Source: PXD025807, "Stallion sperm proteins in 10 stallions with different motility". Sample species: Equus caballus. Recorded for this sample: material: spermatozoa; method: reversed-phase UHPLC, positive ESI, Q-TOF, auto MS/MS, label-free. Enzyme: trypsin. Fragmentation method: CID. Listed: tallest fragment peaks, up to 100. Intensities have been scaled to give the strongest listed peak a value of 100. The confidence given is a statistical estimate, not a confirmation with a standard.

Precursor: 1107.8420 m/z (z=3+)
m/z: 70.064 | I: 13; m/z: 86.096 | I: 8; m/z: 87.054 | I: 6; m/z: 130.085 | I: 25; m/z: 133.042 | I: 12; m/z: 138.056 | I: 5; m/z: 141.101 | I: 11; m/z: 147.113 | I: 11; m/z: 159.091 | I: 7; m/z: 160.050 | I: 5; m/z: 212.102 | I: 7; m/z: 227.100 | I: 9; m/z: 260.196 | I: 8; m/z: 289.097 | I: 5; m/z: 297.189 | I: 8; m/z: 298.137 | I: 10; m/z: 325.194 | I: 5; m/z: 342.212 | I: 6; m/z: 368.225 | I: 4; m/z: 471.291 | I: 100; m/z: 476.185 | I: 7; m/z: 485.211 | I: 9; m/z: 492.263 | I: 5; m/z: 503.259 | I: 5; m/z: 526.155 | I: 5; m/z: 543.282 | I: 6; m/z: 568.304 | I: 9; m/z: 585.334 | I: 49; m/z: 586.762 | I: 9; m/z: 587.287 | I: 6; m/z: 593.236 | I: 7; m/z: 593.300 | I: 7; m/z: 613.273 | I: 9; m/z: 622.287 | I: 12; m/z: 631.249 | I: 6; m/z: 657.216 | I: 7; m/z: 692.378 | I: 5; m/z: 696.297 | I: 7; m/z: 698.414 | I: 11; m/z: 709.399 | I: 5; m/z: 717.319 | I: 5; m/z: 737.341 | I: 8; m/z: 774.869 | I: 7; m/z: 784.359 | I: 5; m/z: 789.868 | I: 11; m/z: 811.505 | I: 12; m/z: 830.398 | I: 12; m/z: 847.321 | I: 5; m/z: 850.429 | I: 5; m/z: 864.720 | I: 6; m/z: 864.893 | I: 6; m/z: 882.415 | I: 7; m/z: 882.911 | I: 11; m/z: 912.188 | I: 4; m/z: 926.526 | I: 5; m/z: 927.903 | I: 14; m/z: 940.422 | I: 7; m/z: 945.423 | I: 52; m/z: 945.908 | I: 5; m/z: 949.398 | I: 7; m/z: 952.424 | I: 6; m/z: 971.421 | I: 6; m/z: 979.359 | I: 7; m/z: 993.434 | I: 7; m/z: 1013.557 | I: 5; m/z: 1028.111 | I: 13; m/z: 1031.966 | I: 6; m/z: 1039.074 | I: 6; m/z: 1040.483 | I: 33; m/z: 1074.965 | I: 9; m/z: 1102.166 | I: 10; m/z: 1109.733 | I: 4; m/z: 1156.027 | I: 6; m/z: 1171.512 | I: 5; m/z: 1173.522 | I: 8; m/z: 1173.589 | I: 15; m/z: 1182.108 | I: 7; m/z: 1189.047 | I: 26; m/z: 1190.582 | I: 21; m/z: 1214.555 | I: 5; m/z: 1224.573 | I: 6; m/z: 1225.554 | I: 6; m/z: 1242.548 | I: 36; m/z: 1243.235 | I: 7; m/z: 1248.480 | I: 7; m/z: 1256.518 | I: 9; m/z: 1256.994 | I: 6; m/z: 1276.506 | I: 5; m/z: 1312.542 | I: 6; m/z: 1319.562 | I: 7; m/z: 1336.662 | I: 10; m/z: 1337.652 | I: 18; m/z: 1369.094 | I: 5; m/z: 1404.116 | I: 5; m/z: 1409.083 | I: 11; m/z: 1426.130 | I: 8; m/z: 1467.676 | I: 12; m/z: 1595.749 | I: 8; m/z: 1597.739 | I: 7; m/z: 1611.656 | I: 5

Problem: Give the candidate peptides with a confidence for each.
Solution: KWC[Carbamidomethyl]QNLDPEAPNLC[Carbamidomethyl]QMYC[Carbamidomethyl]SDLLNPNLK
Assignment confidence: 99%

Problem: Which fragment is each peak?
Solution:
147.113: y1
260.196: y2
471.291: y4
585.334: y5
698.414: y6
811.505: y7
926.526: y8
1013.557: y9
1173.589: y10
1336.662: y11
1467.676: y12
1595.749: y13
1040.483: y17²⁺
1189.047: y20²⁺
717.319: b5
830.398: b6
945.423: b7
1171.512: b9
1242.548: b10
927.903: b15²⁺
993.434: b16²⁺
1074.965: b17²⁺
1312.542: b21²⁺
1369.094: b22²⁺
1426.130: b23²⁺
130.085: y1-NH3
568.304: y5-NH3
789.868: y13-NH3²⁺
1031.966: y17-NH3²⁺
613.273: b10-NH3²⁺
774.869: b13-H2O²⁺
1214.555: a10
1102.166: prec-NH3³⁺
212.102: internal PN
227.100: internal PE
289.097: internal C[Carbamidomethyl]Q
298.137: internal PEA
526.155: internal YC[Carbamidomethyl]SD
70.064: imm(P)
86.096: imm(L/I)
87.054: imm(N)
133.042: imm(C(cam))
159.091: imm(W)

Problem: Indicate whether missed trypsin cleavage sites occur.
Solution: No cut occurred after K1, so the count is 1.